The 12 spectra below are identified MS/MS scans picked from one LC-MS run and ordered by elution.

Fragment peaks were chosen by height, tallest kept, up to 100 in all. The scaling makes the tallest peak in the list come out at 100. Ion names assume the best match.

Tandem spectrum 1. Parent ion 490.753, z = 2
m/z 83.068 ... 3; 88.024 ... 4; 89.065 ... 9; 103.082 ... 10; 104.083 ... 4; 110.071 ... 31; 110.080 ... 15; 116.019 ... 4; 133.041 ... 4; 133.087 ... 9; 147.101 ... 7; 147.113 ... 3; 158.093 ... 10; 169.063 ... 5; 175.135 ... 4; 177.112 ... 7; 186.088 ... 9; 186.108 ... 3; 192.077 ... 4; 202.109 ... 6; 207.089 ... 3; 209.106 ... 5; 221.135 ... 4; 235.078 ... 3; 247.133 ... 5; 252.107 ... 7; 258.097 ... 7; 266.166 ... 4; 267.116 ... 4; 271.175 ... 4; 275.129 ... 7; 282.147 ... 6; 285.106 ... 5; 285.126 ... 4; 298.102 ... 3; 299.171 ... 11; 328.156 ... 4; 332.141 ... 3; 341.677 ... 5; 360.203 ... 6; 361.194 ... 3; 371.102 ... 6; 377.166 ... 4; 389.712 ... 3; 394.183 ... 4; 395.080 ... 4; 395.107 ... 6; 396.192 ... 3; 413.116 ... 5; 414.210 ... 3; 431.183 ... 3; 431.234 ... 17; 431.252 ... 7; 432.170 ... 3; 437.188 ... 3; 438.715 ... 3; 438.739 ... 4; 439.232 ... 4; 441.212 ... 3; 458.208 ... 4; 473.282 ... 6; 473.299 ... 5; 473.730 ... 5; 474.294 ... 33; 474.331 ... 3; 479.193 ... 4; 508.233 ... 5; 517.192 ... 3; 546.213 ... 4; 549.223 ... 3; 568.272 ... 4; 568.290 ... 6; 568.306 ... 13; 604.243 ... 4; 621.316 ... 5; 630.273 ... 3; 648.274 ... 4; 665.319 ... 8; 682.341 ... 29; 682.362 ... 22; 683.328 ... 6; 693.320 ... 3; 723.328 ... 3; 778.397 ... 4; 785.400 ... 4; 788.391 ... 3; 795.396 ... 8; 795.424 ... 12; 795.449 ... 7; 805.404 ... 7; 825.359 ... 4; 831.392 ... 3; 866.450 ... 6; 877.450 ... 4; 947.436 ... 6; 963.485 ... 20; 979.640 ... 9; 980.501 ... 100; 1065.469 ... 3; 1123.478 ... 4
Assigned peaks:
110.071 → Imm-H
158.093 → a2
169.063 → b2-NH3
186.088 → b2
267.116 → b5-NH3++
271.175 → a3
282.147 → b3-NH3
299.171 → b3
341.677 → y6++
360.203 → y3
389.712 → y7-NH3++
394.183 → int(HANA)
396.192 → b4-NH3
414.210 → y4-NH3
431.234 → y4
437.188 → int(NHAN)
568.290 → y5
621.316 → b6
665.319 → y6-NH3
682.341 → y6
778.397 → y7-NH3
788.391 → b8-H2O
795.424 → y7
866.450 → y8
980.501 → parent
Proposed peptide: NALNHANAR - 99%

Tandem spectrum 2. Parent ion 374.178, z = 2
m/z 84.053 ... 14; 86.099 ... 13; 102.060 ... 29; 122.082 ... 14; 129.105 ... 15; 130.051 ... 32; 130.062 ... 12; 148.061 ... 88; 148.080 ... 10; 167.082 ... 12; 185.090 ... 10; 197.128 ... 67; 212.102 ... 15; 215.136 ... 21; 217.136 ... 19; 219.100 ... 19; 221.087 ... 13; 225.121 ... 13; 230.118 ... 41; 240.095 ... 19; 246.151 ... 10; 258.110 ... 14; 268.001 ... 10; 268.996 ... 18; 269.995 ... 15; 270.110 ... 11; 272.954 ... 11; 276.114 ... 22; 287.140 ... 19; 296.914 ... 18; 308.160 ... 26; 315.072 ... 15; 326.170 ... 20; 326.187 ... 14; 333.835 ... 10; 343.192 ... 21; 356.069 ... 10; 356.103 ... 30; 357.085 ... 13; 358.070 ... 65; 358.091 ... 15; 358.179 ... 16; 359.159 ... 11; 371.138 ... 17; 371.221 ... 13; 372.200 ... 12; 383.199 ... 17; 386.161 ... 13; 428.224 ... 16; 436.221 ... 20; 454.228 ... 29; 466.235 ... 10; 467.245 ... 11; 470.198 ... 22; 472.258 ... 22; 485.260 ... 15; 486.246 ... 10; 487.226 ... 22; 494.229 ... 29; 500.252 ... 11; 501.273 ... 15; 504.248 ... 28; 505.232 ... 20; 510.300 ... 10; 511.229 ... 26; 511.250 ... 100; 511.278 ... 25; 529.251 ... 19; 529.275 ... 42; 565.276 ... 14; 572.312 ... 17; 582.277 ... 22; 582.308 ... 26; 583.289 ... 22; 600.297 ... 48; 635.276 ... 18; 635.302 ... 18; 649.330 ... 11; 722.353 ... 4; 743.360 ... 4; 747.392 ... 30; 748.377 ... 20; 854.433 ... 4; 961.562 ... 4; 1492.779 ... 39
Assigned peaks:
86.099 → Imm-L/I
130.051 → y1-H2O
148.061 → y1
215.136 → a2
219.100 → y2
225.121 → b2-H2O
258.110 → y3-H2O
276.114 → y3
287.140 → int(TQG)
326.170 → b3-H2O
386.161 → y4-H2O
454.228 → b4-H2O
472.258 → b4
487.226 → y5-H2O
501.273 → a5
505.232 → y5
511.250 → b5-H2O
529.251 → b5
572.312 → a6
582.277 → b6-H2O
583.289 → b6-NH3
600.297 → b6
Proposed peptide: EITQGAE - 98%

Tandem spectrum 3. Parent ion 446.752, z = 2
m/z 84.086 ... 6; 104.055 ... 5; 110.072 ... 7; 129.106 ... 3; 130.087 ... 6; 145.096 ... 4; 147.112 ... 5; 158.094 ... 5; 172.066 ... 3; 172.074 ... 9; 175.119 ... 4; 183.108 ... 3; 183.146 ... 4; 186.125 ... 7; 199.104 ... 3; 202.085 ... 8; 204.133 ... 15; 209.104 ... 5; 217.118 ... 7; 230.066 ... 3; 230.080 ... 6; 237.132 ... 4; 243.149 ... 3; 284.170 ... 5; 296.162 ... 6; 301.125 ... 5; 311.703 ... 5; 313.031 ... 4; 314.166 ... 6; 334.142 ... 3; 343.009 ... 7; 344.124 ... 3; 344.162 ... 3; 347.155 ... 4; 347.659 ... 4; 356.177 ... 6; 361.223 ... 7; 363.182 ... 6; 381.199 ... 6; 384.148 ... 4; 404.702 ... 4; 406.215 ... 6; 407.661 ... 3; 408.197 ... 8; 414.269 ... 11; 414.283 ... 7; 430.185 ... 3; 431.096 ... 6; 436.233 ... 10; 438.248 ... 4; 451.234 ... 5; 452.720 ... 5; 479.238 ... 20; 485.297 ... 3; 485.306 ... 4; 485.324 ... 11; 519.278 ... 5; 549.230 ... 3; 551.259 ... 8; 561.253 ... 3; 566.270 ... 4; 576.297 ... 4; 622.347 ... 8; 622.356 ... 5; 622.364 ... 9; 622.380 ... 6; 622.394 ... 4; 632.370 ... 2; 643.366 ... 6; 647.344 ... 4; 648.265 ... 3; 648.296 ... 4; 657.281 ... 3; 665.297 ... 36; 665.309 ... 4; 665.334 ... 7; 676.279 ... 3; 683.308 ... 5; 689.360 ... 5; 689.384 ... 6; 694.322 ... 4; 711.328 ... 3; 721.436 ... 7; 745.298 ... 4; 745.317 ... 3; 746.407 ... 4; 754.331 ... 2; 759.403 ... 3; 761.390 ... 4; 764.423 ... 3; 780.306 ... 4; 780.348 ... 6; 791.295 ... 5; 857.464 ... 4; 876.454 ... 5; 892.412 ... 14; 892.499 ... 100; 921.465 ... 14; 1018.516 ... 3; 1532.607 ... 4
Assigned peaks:
110.072 → Imm-H
130.087 → y1-NH3
147.112 → y1
172.074 → b2
186.125 → y2-H2O
204.133 → y2
243.149 → y5++
361.223 → y7++
408.197 → b4
414.269 → y4
438.248 → parent-NH3++
451.234 → a5
479.238 → b5
485.306 → y5
576.297 → b6
622.364 → y6
689.384 → b7
721.436 → y7
746.407 → b8
892.499 → parent
Proposed peptide: GNVHAPIGK - 99%

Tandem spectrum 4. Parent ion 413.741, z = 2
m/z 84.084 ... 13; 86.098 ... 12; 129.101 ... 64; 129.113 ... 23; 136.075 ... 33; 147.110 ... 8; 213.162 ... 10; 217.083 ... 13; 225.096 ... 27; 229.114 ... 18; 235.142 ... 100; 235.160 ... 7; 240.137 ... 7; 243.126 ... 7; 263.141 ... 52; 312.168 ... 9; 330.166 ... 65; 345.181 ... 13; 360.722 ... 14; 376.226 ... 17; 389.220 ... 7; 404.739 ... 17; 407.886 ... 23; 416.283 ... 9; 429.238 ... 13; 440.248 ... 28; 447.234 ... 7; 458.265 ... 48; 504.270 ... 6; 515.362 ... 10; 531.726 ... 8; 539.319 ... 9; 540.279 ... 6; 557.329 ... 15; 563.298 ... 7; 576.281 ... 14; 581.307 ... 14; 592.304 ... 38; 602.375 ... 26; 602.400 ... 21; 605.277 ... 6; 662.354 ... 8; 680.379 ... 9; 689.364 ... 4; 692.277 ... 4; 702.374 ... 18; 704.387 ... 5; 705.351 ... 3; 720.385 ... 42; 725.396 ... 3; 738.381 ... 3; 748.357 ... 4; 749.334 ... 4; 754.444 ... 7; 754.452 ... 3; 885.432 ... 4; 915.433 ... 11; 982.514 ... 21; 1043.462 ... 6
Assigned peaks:
86.098 → Imm-L/I
129.101 → y1-H2O
147.110 → y1
225.096 → b2
404.739 → parent-H2O++
416.283 → y4
515.362 → y5
563.298 → b6-H2O
581.307 → b6
602.375 → y6
662.354 → b7-H2O
680.379 → b7
Proposed peptide: SHSVGLVK - 90%

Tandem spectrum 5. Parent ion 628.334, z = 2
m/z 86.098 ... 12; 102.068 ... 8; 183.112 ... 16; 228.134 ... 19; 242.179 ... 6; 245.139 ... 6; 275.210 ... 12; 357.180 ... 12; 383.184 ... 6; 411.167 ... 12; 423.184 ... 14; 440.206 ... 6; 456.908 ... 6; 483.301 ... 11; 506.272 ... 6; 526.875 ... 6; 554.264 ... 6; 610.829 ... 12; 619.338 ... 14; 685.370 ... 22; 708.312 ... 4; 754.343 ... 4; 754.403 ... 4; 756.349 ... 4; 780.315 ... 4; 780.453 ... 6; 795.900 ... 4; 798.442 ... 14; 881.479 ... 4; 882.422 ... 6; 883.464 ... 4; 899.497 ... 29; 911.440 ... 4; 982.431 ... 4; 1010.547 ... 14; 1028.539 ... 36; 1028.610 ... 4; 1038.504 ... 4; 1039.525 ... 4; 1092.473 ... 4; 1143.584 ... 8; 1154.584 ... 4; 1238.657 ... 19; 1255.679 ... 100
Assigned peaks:
86.098 → Imm-L/I
228.134 → b2
275.210 → y2
357.180 → b3
411.167 → int(SDHA)
440.206 → b4-H2O
483.301 → y4
506.272 → y9-NH3++
619.338 → parent-H2O++
685.370 → y6
756.349 → b7-NH3
780.453 → y7-H2O
798.442 → y7
881.479 → y8-H2O
899.497 → y8
1010.547 → y9-H2O
1028.539 → y9
1255.679 → parent
Proposed peptide: LNETLSDHAKK - 99%

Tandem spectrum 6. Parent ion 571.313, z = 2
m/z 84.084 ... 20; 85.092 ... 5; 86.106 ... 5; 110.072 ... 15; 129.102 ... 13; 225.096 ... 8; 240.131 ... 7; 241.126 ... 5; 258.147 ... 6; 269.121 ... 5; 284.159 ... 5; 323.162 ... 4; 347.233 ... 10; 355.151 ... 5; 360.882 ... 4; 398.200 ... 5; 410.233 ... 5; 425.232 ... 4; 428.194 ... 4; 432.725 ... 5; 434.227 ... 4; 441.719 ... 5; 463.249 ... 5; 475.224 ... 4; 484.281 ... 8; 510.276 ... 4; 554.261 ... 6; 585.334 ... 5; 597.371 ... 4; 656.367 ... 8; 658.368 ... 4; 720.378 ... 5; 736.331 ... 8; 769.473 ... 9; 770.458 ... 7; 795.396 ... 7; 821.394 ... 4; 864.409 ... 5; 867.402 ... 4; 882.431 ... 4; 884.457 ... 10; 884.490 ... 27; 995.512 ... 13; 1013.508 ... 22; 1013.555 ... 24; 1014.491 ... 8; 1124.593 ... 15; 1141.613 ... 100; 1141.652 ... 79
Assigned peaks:
110.072 → Imm-H
129.102 → y1-H2O
240.131 → b2-H2O
241.126 → b2-NH3
258.147 → b2
284.159 → y5-H2O++
347.233 → y3
355.151 → b3-H2O
398.200 → b7++
432.725 → b8-H2O++
434.227 → y8-NH3++
441.719 → b8++
484.281 → y4
585.334 → y5
656.367 → y6
769.473 → y7
795.396 → b7
864.409 → b8-H2O
882.431 → b8
884.490 → y8
995.512 → b9
1013.508 → y9
1141.613 → parent
Proposed peptide: KEDLATHSLK - 99%

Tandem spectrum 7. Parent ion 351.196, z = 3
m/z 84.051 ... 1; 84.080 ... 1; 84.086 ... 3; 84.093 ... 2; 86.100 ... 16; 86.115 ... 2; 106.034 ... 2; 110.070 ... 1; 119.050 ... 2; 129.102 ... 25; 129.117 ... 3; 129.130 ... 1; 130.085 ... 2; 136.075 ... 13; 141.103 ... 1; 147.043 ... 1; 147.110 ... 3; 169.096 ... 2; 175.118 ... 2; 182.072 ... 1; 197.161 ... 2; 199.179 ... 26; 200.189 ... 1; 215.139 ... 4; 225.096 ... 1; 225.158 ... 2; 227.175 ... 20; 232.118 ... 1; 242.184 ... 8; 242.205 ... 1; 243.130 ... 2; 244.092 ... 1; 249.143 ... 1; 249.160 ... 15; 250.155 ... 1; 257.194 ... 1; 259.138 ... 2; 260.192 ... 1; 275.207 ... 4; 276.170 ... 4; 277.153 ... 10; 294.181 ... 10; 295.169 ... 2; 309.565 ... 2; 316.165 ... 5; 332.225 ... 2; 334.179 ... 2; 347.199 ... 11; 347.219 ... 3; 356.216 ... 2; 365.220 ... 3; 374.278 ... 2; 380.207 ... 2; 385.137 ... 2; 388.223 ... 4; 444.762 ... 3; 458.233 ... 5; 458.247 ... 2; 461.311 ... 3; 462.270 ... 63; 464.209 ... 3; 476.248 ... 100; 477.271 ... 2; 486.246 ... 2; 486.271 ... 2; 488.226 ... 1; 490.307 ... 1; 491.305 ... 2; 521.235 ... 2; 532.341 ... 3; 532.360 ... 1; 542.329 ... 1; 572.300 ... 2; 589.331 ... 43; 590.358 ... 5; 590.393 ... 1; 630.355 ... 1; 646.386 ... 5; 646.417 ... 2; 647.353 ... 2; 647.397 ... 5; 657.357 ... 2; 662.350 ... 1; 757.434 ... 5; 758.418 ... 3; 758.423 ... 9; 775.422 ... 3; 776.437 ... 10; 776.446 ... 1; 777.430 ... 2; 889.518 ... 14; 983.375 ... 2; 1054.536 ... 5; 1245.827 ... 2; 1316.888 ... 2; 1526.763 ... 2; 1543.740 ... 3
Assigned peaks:
84.080 → Imm-K-NH3
129.102 → y1-H2O
130.085 → y1-NH3
136.075 → Imm-Y
147.110 → y1
249.160 → a2
257.194 → y2-H2O
259.138 → b2-H2O
275.207 → y2
277.153 → b2
374.278 → y3
388.223 → y7++
444.762 → y8++
461.311 → y4
532.341 → y5
646.386 → y6
757.434 → y7-H2O
758.418 → y7-NH3
775.422 → y7
Proposed peptide: YLENASVKK - 90%

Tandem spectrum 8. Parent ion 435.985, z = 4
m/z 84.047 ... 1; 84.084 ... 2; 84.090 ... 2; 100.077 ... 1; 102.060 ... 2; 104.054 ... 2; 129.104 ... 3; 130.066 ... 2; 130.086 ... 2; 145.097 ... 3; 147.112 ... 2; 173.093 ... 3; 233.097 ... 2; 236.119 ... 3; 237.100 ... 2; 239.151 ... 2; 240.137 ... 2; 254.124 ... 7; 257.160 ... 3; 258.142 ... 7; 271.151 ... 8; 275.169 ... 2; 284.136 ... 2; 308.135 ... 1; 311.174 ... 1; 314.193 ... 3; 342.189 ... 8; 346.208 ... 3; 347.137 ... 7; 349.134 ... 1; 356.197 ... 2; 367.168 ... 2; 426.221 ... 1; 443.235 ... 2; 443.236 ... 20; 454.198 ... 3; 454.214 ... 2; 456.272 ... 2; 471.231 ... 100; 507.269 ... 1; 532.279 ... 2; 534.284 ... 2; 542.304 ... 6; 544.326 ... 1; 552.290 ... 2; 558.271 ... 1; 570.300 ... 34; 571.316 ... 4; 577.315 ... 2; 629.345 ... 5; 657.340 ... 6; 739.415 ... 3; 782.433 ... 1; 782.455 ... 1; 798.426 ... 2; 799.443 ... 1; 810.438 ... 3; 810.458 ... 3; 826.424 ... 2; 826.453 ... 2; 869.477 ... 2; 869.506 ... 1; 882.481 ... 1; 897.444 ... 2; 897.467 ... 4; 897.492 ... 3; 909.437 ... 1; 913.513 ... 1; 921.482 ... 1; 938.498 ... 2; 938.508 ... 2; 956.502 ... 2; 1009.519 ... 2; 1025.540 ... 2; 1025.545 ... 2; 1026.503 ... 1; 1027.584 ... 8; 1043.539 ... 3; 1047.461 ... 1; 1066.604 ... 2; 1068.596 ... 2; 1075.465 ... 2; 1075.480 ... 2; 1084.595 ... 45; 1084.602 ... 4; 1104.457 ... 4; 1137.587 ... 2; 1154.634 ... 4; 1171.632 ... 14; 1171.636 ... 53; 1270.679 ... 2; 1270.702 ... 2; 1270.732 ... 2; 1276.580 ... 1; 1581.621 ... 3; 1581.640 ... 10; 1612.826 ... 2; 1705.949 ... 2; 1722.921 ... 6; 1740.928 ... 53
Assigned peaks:
84.047 → Imm-E-H2O
129.104 → y1-H2O
130.086 → y1-NH3
147.112 → y1
236.119 → b4++
254.124 → b2-NH3
257.160 → y2-H2O
258.142 → y2-NH3
271.151 → b2
275.169 → y2
284.136 → int(PW)
314.193 → a3
342.189 → b3
346.208 → y3
443.236 → a4
471.231 → b4
534.284 → y10-NH3++
542.304 → a5
552.290 → b5-H2O
570.300 → b5
577.315 → y11-H2O++
629.345 → y5
657.340 → b6
1027.584 → y9
1084.602 → y10
1171.632 → y11
1270.702 → y12
1740.928 → parent
Proposed peptide: NRAEVSGGGRKPWAQK - 99%

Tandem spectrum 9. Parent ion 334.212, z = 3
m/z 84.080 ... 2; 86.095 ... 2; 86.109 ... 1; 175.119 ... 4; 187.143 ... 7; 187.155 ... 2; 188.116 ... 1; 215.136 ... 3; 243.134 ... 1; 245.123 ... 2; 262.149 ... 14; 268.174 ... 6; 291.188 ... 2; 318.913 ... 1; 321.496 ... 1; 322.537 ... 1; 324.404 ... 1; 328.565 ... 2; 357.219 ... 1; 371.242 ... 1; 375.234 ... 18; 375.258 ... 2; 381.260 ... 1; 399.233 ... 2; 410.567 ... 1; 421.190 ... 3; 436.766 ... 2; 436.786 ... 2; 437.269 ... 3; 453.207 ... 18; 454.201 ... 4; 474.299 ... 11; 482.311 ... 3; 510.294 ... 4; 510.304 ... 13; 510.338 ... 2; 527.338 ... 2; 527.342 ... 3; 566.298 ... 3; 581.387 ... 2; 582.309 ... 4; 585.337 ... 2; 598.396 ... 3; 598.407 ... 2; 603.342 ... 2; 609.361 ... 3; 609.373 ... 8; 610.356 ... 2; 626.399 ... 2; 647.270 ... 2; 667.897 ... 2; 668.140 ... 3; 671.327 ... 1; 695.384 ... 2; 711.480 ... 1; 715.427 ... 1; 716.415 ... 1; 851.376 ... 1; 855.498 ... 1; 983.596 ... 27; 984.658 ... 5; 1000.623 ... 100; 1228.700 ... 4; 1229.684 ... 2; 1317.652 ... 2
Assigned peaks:
84.080 → Imm-K-NH3
86.095 → Imm-L/I
175.119 → y1
188.116 → y3++
245.123 → y2-NH3
262.149 → y2
268.174 → b2-NH3
357.219 → y3-H2O
375.234 → y3
381.260 → b3-NH3
399.233 → int(RIE)
436.766 → y7++
474.299 → y4
510.304 → b4-NH3
527.338 → b4
585.337 → y5-H2O
598.396 → a5
603.342 → y5
609.373 → b5-NH3
626.399 → b5
716.415 → y6
855.498 → y7-NH3
1000.623 → parent
Proposed peptide: KRIEVLSR - 99%

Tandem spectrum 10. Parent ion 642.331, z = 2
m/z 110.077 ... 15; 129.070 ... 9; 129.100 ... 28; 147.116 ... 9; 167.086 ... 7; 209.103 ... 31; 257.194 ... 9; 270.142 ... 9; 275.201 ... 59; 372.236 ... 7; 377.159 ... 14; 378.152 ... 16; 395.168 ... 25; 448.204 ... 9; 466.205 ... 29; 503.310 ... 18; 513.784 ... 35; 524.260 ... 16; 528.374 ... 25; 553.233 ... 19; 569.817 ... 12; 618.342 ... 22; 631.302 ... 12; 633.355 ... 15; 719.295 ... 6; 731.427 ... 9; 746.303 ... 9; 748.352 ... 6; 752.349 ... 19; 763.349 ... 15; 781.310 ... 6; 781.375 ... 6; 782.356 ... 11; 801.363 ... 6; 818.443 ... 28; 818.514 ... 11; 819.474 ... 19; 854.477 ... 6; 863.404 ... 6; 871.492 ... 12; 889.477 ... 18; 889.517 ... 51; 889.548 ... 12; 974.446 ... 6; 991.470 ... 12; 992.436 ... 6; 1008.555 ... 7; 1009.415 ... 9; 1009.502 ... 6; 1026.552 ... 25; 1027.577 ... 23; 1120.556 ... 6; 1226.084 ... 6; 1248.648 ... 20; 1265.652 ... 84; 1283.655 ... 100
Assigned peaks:
129.100 → y1-H2O
147.116 → y1
209.103 → int(HA)
257.194 → y2-H2O
275.201 → y2
372.236 → y3-H2O
377.159 → b3-H2O
378.152 → b3-NH3
395.168 → b3
448.204 → b4-H2O
466.205 → b4
503.310 → y4
513.784 → y9++
553.233 → b5
618.342 → y5
731.427 → y6
763.349 → b7-H2O
781.375 → b7
818.443 → y7
871.492 → y8-H2O
889.517 → y8
991.470 → b9-H2O
992.436 → b9-NH3
1008.555 → y9-H2O
1009.502 → y9-NH3
1026.552 → y9
1120.556 → b10-NH3
1283.655 → parent
Proposed peptide: EQHASLDLDKK - 99%

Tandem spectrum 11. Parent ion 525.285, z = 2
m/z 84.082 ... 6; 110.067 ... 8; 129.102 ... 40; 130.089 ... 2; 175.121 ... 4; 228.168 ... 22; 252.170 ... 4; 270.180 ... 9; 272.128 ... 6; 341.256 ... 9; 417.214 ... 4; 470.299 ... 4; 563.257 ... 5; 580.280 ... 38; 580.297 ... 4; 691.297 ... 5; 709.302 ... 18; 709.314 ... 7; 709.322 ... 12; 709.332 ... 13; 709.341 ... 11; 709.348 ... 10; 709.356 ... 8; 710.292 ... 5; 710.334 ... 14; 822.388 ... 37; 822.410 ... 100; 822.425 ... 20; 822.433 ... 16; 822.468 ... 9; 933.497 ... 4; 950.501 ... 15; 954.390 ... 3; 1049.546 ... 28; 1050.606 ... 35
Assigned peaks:
84.082 → Imm-K-NH3
175.121 → y1
228.168 → b2
272.128 → y2-NH3
341.256 → b3
417.214 → y3
470.299 → b4
563.257 → y4-NH3
580.280 → y4
691.297 → y5-H2O
709.322 → y5
822.410 → y6
933.497 → y7-NH3
950.501 → y7
Proposed peptide: VKIEYQNR - 90%

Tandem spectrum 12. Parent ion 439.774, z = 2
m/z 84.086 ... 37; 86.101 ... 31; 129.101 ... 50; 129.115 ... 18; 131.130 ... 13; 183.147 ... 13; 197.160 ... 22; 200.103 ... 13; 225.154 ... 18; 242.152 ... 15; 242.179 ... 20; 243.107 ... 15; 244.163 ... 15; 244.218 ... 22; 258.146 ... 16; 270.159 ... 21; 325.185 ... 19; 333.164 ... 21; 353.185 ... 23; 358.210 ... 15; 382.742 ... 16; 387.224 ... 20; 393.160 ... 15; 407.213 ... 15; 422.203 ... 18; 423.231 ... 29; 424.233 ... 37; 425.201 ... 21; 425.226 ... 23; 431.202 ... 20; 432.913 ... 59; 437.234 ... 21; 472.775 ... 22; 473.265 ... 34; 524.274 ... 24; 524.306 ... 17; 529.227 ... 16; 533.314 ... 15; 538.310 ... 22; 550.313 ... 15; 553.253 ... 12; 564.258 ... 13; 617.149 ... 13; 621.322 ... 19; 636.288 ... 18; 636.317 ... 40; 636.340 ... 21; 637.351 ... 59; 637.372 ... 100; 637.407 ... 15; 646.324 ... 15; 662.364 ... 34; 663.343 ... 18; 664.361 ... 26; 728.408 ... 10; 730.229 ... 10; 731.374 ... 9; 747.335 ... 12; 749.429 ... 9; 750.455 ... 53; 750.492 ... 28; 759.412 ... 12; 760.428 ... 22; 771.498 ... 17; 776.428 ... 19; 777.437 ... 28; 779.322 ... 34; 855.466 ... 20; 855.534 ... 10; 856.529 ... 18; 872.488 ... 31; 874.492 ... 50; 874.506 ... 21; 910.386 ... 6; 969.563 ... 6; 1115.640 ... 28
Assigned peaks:
129.115 → Imm-R
225.154 → b2-NH3
242.179 → b2
407.213 → y3-H2O
425.226 → y3
524.274 → y4
637.372 → y5
750.455 → y6
Proposed peptide: KIIVYSR - 90%

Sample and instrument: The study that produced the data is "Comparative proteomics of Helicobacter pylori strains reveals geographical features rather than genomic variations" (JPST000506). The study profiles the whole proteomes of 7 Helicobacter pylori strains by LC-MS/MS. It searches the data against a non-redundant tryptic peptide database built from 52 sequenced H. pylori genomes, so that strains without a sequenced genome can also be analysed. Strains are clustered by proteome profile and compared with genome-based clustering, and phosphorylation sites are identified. Conditions of this sample: organism: Helicobacter pylori. Peptides were generated by digestion with trypsin.